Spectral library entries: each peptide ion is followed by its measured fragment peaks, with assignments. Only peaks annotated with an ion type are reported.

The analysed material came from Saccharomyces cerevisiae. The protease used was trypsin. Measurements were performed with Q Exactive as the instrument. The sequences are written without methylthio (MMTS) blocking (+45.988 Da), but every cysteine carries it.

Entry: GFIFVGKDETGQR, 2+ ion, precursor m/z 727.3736
120.0808 18 imm(F)
175.1184 27 y1
177.1016 19 a2
205.0964 29 b2
318.1801 47 b3
461.2475 7 y4
465.2480 6 b4
495.2519 7 y9++
567.2845 6 b11-H2O++
568.7899 6 y10++
590.2880 19 y5
705.3114 22 y6
890.4263 100 y8
989.4978 35 y9
1136.5670 44 y10
Est. probability: 99%